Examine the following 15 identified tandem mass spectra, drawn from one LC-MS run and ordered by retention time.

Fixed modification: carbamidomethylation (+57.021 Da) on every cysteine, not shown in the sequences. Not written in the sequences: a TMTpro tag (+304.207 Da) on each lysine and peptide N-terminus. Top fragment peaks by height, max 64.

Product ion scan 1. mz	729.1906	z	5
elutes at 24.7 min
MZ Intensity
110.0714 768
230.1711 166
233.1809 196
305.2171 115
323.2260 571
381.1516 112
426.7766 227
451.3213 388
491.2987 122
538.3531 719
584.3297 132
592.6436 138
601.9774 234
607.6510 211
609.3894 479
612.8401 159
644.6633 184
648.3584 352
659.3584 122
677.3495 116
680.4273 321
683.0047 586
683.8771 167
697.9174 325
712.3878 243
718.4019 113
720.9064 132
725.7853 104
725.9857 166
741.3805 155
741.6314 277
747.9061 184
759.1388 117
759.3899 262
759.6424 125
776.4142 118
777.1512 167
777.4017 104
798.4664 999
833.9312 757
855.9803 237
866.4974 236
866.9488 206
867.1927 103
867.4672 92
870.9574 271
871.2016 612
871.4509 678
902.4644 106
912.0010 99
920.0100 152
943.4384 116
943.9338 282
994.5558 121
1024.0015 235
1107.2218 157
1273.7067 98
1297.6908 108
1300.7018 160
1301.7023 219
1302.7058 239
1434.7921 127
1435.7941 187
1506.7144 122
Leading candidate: KDEGEGAAGAGDHKDPSLGAGEAASK - very likely, 90%
Formula: C130[13C]28H257N35[15N]8O53; Precursor error: -7.5 ppm; Matched intensity: 40%; Bonds covered: 17 of 25; Neutral mass: 3640.917 Da; Order taken from the database: K1-D2, G4-E5, K14-L18, G19-A20, G21-E22
Identified fragments: immonium H 110.0714; b12 2+ 833.9312; y2 538.3531; y3 609.3894; y1 451.3213; b7 2+ 648.3584; y4 680.4273; b9 2+ 712.3878; y6 866.4974; b13 3+ 601.9774; b2 2+ 426.7766; b10 2+ 747.9061; b8 2+ 683.8771; p-NH3 5+ 13C 725.9857; b6 2+ 612.8401; b5 2+ 584.3297; b3 2+ 491.2987; y8 994.5558; b11 2+ 776.4142; whole tag 305.2171; int AGDH 381.1516; b13 2+ 902.4644; p-NH3 5+ 725.7853; y11-H2O 1273.7067

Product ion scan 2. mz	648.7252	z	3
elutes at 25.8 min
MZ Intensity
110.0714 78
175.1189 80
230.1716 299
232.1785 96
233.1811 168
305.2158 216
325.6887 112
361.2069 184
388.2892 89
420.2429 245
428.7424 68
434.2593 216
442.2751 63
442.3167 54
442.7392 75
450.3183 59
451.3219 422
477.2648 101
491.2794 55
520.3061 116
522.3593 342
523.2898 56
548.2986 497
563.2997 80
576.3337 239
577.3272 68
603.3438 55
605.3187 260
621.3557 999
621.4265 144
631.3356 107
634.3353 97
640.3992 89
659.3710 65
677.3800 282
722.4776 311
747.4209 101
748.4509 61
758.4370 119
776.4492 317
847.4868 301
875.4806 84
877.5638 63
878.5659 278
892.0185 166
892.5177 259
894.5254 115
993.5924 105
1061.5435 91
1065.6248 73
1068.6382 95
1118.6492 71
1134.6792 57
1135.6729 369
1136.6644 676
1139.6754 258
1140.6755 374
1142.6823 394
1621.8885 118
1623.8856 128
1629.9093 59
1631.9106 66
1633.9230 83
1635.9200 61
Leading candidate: EEALQADKK - very likely, 90%
Formula: C67[13C]21H149N15[15N]6O26; Precursor error: +1.5 ppm; Matched intensity: 15%; Bonds covered: 7 of 8; Neutral mass: 1943.154 Da; Order taken from the database: A6-D7
Identified fragments: y1 451.3219; a5 847.4868; whole tag 305.2158; b1 434.2593; b4 747.4209; b3 634.3353; b7 1061.5435; b5 875.4806; b2 563.2997; y2 2+ 442.3167

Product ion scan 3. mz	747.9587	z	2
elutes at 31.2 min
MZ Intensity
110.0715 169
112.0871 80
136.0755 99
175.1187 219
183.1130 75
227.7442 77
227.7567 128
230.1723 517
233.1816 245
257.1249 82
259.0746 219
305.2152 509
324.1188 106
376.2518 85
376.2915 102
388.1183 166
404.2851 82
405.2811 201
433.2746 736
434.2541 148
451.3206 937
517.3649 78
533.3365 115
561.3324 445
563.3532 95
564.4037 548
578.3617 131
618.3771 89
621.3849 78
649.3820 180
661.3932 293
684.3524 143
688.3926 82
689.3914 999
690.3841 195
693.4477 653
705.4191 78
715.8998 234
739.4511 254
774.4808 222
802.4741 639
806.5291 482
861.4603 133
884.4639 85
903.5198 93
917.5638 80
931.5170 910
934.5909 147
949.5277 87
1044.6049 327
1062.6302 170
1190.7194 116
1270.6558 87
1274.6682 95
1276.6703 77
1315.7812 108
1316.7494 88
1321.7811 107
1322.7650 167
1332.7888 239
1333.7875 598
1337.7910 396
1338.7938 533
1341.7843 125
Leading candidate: QQQIEIK - near certain, 99%
Formula: C54[13C]14H117N13[15N]4O19; Precursor error: -2.3 ppm; Matched intensity: 55%; Bonds covered: 6 of 6; Neutral mass: 1493.903 Da; Order taken from the database: none
Identified fragments: b3 689.3914; y1 451.3206; b5 931.5170; b1 433.2746; y3 693.4477; b4 802.4741; y2 564.4037; whole tag 305.2152; y4 806.5291; b2 561.3324; b6 1044.6049; a3 661.3932; p-NH3 2+ 739.4511; a4 774.4808; a1 405.2811; y5 934.5909; a2 533.3365; a5 903.5198; int QQ 257.1249; y5-NH3 917.5638

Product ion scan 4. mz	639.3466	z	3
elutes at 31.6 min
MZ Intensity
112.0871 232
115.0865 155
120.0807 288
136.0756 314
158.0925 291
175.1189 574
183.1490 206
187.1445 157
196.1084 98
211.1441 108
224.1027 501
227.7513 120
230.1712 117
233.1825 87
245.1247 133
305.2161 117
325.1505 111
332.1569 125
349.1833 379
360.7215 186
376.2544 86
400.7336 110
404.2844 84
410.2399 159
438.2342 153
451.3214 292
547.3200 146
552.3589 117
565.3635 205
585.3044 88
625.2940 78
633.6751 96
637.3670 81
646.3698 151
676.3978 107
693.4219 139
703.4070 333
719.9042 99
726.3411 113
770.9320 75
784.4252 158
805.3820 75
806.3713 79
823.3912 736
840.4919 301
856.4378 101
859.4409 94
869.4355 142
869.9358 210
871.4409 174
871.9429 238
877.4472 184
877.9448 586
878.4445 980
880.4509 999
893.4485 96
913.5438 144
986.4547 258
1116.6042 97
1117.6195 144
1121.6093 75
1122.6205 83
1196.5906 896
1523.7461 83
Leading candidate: ASTRPIYPTFESSR - near certain, 99%
Formula: C79[13C]7H135N21[15N]2O26; Precursor error: +2.9 ppm; Matched intensity: 48%; Bonds covered: 9 of 13; Neutral mass: 1915.018 Da; Order taken from the database: S2-R4, P5-I6
Identified fragments: y10 1196.5906; y7 823.3912; y1 175.1189; y3 349.1833; b4-NH3 703.4070; immonium Y 136.0756; y1-NH3 158.0925; immonium F 120.0807; y8 986.4547; immonium R-NH3 112.0871; int PI-CO 183.1490; b4 2+ 360.7215; b11 2+ 784.4252; b9 2+ 646.3698; b7 2+ 547.3200; b6-NH3 913.5438; y2-NH3 245.1247; y3-NH3 332.1569; whole tag 305.2161; y6 726.3411; b5-NH3 2+ 400.7336; int PI 211.1441; b10 2+ 719.9042; p-NH3 3+ 633.6751; b1 376.2544; y13-NH3 1523.7461; b9-H2O 2+ 637.3670; y7-NH3 806.3713; y5 625.2940; y7-H2O 805.3820

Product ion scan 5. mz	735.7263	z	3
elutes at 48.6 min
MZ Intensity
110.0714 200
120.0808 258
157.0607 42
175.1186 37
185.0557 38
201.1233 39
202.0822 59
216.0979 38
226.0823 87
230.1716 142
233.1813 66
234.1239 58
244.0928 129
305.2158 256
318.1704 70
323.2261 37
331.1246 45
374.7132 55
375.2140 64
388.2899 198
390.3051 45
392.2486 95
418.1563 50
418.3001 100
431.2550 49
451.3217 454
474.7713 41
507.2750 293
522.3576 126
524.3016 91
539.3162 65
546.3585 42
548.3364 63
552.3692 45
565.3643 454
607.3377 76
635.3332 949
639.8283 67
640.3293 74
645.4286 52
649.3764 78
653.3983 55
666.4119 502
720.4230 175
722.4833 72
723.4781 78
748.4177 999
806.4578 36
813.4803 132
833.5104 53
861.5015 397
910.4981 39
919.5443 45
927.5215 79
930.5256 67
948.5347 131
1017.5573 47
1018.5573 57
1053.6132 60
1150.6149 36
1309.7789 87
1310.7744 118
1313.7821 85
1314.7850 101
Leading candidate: SDQLLSSNENFTNK - near certain, 99%
Formula: C82[13C]14H155N21[15N]4O33; Precursor error: +0.0 ppm; Matched intensity: 68%; Bonds covered: 11 of 13; Neutral mass: 2204.157 Da; Order taken from the database: S7-E9
Identified fragments: b4 748.4177; b3 635.3332; y3 666.4119; y1 451.3217; y2 565.3643; b5 861.5015; b2 507.2750; immonium F 120.0808; whole tag 305.2158; a4 720.4230; y4 813.4803; b6 948.5347; int DQ 244.0928; b1 392.2486; y5 927.5215; a3 607.3377; b6-H2O 930.5256; y2-NH3 548.3364; int SN 202.0822; b7-H2O 13C 1018.5573; a5 833.5104; int SSNE 418.1563; b7-H2O 1017.5573; int SNE 331.1246; y5-NH3 910.4981; int LS 201.1233; int TN 216.0979

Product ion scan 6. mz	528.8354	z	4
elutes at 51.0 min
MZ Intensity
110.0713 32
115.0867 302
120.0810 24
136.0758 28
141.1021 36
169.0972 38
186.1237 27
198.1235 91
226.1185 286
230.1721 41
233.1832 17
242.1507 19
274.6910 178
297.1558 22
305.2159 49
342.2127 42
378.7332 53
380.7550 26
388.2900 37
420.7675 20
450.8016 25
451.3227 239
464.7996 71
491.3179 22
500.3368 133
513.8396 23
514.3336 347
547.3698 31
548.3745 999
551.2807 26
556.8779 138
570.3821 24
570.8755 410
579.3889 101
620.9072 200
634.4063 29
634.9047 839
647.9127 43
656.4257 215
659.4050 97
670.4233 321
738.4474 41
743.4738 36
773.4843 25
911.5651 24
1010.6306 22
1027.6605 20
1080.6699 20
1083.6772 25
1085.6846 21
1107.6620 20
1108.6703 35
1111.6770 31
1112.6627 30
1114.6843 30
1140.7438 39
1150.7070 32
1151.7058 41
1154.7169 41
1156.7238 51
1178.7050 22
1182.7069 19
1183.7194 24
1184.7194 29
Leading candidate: SVLRPAVLQAPQPK - near certain, 99%
Formula: C84[13C]14H168N22[15N]4O24; Precursor error: +2.3 ppm; Matched intensity: 68%; Bonds covered: 9 of 13; Neutral mass: 2111.312 Da; Order taken from the database: S1-V2, L3-R4, P5-A6, P11-Q12
Identified fragments: y2 548.3745; b9 2+ 634.9047; b8 2+ 570.8755; b7 2+ 514.3336; b10 2+ 670.4233; int PQ 226.1185; y1 451.3227; y2 2+ 274.6910; y3-NH3 659.4050; int PQ-CO 198.1235; b6 2+ 464.7996; y4-NH3 2+ 378.7332; whole tag 305.2159; b8 1140.7438; int PA 169.0972; b4-NH3 743.4738; int PA-CO 141.1021; b4 2+ 380.7550; y4 773.4843; b6-NH3 911.5651; b7-NH3 1010.6306; b2 491.3179; int QAP 297.1558; b5-NH3 2+ 420.7675; b7 1027.6605; int LQ 242.1507

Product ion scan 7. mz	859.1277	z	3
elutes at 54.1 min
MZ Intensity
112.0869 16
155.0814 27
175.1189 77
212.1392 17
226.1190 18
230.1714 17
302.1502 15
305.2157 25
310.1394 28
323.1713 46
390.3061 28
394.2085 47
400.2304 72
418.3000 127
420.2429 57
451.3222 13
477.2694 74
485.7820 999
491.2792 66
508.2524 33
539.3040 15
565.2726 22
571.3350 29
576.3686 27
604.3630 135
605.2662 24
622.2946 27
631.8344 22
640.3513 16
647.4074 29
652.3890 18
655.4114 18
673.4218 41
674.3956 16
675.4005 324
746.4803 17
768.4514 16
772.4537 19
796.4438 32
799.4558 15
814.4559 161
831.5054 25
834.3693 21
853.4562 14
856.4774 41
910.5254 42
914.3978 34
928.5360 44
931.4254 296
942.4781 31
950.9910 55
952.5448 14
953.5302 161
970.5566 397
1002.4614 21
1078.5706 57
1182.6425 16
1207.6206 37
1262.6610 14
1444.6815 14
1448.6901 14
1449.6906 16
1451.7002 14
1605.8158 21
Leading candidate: DALAPPQANGGPPDPGFLRPQR - very likely, 90%
Formula: C108[13C]7H180N32[15N]2O33; Precursor error: -0.6 ppm; Matched intensity: 73%; Bonds covered: 10 of 21; Neutral mass: 2574.361 Da; Order taken from the database: P6-N9, P12-D14, P15-R19, P20-Q21
Identified fragments: y8 2+ 485.7820; y8 970.5566; b4 675.4005; y8-NH3 953.5302; b3 604.3630; y1 175.1189; y8-NH3 2+ 477.2694; y3 400.2304; b2 491.2792; b1 420.2429; y21 2+ 1078.5706; y18 2+ 950.9910; int APPQ 394.2085; int PPQ 323.1713; y7-NH3 856.4774; int PPQAN 508.2524; y18-NH3 2+ 942.4781; int PGFLR 571.3350; a4 647.4074; int PPD 310.1394; a3 576.3686; int GP 155.0814; whole tag 305.2157; y11-NH3 2+ 631.8344; int PPQANG 565.2726; b14 1605.8158; b5 772.4537; y5-NH3 652.3890; int PQ 226.1190; b9 1182.6425; immonium R-NH3 112.0869; y11 2+ 640.3513; y6-NH3 799.4558; int PGF 302.1502; y4-NH3 539.3040; p-NH3 3+ 853.4562; y11-NH3 1262.6610

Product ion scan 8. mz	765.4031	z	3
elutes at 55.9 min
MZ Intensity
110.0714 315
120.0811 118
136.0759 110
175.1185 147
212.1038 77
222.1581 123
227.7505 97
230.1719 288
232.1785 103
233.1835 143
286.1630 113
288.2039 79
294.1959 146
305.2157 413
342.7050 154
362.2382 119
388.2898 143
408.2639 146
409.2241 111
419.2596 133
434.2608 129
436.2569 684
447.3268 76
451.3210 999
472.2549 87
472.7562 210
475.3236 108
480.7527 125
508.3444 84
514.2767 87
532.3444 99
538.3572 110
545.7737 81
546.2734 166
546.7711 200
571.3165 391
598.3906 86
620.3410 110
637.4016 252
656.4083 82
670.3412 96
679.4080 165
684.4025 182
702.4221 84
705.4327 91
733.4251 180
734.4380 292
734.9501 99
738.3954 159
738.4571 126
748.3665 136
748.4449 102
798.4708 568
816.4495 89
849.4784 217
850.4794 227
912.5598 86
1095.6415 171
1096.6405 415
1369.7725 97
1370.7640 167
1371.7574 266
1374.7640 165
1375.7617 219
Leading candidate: EHIMQM(+15.99)LQNPDWK - very likely, 95%
Formula: C89[13C]14H162N22[15N]4O28S2; Precursor error: +1.3 ppm; Matched intensity: 31%; Bonds covered: 8 of 12; Neutral mass: 2293.187 Da; Order taken from the database: M4-Q5, L7-N9, P10-D11
Identified fragments: y1 451.3210; whole tag 305.2157; b2 571.3165; immonium H 110.0714; y2 637.4016; y4 13C 850.4794; y4 849.4784; b3 684.4025; b3 2+ 342.7050; b1 434.2608; b2 2+ 286.1630; b5 2+ 472.2549; a3 656.4083; b6 2+ 545.7737

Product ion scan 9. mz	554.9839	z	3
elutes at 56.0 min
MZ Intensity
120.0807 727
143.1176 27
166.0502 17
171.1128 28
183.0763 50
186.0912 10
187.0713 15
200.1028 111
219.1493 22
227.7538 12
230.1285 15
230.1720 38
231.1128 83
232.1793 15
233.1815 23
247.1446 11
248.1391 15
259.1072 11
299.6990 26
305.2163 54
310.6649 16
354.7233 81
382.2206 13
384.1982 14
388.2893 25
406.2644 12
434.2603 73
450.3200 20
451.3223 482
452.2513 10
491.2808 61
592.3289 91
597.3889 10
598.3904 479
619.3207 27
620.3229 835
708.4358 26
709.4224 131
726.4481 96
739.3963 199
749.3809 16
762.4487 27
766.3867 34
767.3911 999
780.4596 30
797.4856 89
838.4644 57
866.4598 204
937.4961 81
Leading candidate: EGEFVAQFK - near certain, 99%
Formula: C65[13C]14H121N13[15N]4O21; Precursor error: +1.5 ppm; Matched intensity: 90%; Bonds covered: 8 of 8; Neutral mass: 1661.930 Da; Order taken from the database: none
Identified fragments: b4 767.3911; b3 620.3229; immonium F 120.0807; y1 451.3223; y2 598.3904; b5 866.4598; a4 739.3963; y3-NH3 709.4224; int AQ 200.1028; y3 726.4481; a3 592.3289; y4 797.4856; b6 937.4961; b1 434.2603; b2 491.2808; a5 838.4644; whole tag 305.2163; y4-NH3 780.4596; int VA 171.1128; int VA-CO 143.1176; y2 2+ 299.6990; y3-H2O 708.4358; int FV-CO 219.1493; b4-H2O 749.3809; int GE 187.0713; a1 406.2644; int FV 247.1446

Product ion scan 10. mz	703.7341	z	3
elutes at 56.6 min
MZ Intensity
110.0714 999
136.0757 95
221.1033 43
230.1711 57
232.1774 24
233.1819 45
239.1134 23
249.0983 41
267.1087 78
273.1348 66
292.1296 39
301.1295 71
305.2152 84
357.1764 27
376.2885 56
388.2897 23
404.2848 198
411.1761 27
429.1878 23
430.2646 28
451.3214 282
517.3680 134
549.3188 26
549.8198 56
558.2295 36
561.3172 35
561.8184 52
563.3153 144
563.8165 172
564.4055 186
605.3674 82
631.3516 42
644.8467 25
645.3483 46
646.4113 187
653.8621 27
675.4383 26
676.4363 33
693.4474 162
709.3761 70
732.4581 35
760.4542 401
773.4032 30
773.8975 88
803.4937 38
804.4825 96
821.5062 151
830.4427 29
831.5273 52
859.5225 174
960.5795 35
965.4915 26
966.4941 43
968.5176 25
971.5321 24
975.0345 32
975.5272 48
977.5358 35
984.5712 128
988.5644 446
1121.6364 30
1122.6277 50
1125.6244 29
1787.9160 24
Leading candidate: VLENVEHYQELK - near certain, 99%
Formula: C83[13C]14H155N19[15N]4O28; Precursor error: +2.0 ppm; Matched intensity: 81%; Bonds covered: 11 of 11; Neutral mass: 2108.180 Da; Order taken from the database: none
Identified fragments: immonium H 110.0714; b6 988.5644; b4 760.4542; y1 451.3214; b1 404.2848; b3 646.4113; y2 564.4055; b5 859.5225; b7 2+ 13C 563.8165; y3 693.4474; y4 821.5062; b7 2+ 563.3153; b2 517.3680; y5 984.5712; y4-NH3 804.4825; immonium Y 136.0757; whole tag 305.2152; int EH 267.1087; int HY 301.1295; int HY-CO 273.1348; a1 376.2885; a5 831.5273; int EH-H2O 249.0983; int YQ 292.1296; y4-H2O 803.4937; int EHYQ 558.2295; y6 2+ 561.3172; a4 732.4581; b10 2+ 773.4032; y6 1121.6364; b7 1125.6244; int LEN 357.1764; y3-H2O 675.4383; b8 2+ 644.8467; b6-NH3 971.5321; int EH-CO 239.1134; int HYQ 429.1878

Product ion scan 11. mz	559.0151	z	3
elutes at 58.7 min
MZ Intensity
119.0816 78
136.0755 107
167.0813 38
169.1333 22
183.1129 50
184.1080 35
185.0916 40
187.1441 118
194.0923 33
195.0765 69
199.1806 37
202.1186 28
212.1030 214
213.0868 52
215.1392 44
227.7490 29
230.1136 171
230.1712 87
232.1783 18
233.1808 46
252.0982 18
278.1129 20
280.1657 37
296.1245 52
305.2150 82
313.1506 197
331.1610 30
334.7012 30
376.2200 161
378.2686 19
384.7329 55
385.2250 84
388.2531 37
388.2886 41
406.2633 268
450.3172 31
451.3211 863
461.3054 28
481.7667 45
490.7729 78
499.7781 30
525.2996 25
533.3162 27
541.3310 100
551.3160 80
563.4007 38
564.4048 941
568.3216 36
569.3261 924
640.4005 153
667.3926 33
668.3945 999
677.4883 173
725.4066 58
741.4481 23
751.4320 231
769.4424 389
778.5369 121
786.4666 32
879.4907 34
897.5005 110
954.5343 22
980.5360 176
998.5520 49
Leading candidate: TYVTQTLLK - near certain, 99%
Formula: C65[13C]14H133N13[15N]4O21; Precursor error: +1.3 ppm; Matched intensity: 80%; Bonds covered: 8 of 8; Neutral mass: 1674.023 Da; Order taken from the database: none
Identified fragments: b3 668.3945; y2 564.4048; b2 569.3261; y1 451.3211; b4 769.4424; b1 406.2633; b4-H2O 751.4320; int TQ-H2O 212.1030; int TQT-H2O 313.1506; b6-H2O 980.5360; y3 677.4883; int TQ 230.1136; a3 640.4005; y4 778.5369; int TL-CO 187.1441; b5 897.5005; immonium Y 136.0755; a2 541.3310; whole tag 305.2150; b2-H2O 551.3160; b6 998.5520; int TL 215.1392; b5-H2O 879.4907; int TQT 331.1610; int TQ-CO 202.1186; a4 741.4481; a1 378.2686

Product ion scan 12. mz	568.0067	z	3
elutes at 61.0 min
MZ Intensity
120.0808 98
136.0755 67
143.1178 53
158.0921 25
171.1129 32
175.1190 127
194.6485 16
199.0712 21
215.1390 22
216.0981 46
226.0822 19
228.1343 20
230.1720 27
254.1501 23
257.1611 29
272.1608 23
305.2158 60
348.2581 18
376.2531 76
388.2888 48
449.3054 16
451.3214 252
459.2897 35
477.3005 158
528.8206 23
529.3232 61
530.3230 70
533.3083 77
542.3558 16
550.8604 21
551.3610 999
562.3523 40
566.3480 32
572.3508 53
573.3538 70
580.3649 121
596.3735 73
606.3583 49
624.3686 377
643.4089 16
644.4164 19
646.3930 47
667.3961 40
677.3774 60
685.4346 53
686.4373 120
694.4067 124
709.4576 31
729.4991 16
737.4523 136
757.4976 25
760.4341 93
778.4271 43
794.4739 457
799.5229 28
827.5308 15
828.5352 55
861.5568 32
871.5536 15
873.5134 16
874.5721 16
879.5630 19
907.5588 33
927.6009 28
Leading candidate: ATFLGLTNEK - near certain, 99%
Formula: C65[13C]14H130N14[15N]4O22; Precursor error: +1.4 ppm; Matched intensity: 50%; Bonds covered: 9 of 9; Neutral mass: 1700.998 Da; Order taken from the database: none
Identified fragments: b5 794.4739; b3 624.3686; y1 451.3214; b2 477.3005; b4 737.4523; y3 694.4067; y2 580.3649; immonium F 120.0808; b1 376.2531; a3 596.3735; whole tag 305.2158; y3-NH3 677.3774; int LG-CO 143.1178; b3-H2O 606.3583; int TN 216.0981; y4-NH3 778.4271; y2-H2O 562.3523; b2-H2O 459.2897; b6 907.5588; int LG 171.1129; a4 709.4576; int GLT 272.1608; int GLT-H2O 254.1501; int LT 215.1390; a6 879.5630; a1 348.2581; a2 449.3054

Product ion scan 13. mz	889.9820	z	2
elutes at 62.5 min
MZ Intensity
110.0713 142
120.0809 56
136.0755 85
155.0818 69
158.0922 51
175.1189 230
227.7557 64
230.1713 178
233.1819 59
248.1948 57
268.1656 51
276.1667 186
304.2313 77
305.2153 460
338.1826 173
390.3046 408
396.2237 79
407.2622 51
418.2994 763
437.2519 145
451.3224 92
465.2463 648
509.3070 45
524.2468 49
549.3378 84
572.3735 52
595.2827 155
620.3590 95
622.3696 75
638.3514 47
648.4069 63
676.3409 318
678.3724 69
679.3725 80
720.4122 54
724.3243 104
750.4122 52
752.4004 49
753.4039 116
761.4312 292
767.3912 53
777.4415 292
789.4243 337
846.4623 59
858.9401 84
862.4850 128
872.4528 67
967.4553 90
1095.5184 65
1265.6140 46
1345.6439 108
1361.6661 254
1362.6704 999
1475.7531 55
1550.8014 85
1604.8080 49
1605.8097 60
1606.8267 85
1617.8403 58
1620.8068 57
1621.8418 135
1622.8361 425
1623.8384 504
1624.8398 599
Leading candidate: LPGIQLEEAGEYR - near certain, 99%
Formula: C73[13C]7H128N18[15N]2O25; Precursor error: -2.3 ppm; Matched intensity: 28%; Bonds covered: 7 of 12; Neutral mass: 1777.949 Da; Order taken from the database: P2-G3, I4-E7, G10-E11
Identified fragments: b1 418.2994; whole tag 305.2153; a1 390.3046; y12 1361.6661; y1 175.1189; y2 338.1826; y5 595.2827; y6 724.3243; immonium Y 136.0755; int PGIQ 396.2237; b3 572.3735; int PGI 268.1656; y1-NH3 158.0922; y4 524.2468; int PGIQLE 638.3514; int PGIQL 509.3070

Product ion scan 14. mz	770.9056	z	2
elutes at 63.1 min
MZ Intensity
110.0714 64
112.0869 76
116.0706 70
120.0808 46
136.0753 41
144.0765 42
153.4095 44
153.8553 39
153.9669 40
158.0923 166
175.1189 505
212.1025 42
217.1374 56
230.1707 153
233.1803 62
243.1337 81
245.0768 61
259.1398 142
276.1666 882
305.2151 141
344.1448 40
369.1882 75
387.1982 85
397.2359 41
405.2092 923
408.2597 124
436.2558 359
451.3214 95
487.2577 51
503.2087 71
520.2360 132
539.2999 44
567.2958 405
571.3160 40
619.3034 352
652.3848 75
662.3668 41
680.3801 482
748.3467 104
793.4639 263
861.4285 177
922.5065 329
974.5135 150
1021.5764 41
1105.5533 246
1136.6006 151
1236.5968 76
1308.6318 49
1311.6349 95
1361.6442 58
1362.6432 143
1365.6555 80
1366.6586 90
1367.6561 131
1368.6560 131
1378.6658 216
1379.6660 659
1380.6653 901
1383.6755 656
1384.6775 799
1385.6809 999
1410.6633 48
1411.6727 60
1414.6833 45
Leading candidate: MMILEVDETR - near certain, 99%
Formula: C59[13C]7H114N14[15N]2O21S2; Precursor error: +0.3 ppm; Matched intensity: 52%; Bonds covered: 9 of 9; Neutral mass: 1539.797 Da; Order taken from the database: none
Identified fragments: y3 405.2092; y2 276.1666; y1 175.1189; b3 680.3801; b2 567.2958; b1 436.2558; y5 619.3034; b5 922.5065; b4 793.4639; y9 1105.5533; y7 861.4285; y1-NH3 158.0923; b7 1136.6006; y8 974.5135; y2-NH3 259.1398; whole tag 305.2151; y4 520.2360; a1 408.2597; y6 748.3467; y3-H2O 387.1982; int LE 243.1337; immonium R-NH3 112.0869; a3 652.3848; y4-NH3 503.2087; int DE 245.0768; int MILE 487.2577; a2 539.2999; b3-H2O 662.3668; b6 1021.5764; int EVD 344.1448

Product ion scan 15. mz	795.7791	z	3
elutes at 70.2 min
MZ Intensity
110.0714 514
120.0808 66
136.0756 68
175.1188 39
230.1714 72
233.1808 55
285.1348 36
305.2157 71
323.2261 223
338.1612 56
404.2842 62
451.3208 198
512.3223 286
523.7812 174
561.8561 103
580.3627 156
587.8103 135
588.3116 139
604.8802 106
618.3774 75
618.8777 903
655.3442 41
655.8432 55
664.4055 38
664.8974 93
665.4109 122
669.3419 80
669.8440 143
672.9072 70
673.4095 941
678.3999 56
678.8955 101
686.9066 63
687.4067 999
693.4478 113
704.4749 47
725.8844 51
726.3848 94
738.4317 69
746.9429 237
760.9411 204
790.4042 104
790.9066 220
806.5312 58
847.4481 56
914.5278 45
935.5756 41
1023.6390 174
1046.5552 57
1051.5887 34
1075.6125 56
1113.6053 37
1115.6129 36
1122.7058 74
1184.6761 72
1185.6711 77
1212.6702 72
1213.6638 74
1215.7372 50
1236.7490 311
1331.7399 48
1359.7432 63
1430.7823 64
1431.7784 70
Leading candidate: RDQLNDQYLELLEK - very likely, 90%
Formula: C93[13C]14H175N23[15N]4O33; Precursor error: -1.8 ppm; Matched intensity: 16%; Bonds covered: 8 of 13; Neutral mass: 2384.315 Da; Order taken from the database: R1-D6
Identified fragments: y1 451.3208; b6 2+ 523.7812; y2 580.3627; b7 2+ 13C 588.3116; b7 2+ 587.8103; y3 693.4478; b10 2+ 790.4042; b8 2+ 669.3419; whole tag 305.2157; immonium Y 136.0756; y4 806.5312; b6 1046.5552; b9 2+ 725.8844; y5 935.5756

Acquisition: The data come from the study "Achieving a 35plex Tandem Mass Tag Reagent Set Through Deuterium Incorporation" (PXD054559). Sampled organism(s): Homo sapiens. Sample details: material: cells. Protein digestion was performed with trypsin. The fragments were produced by HCD.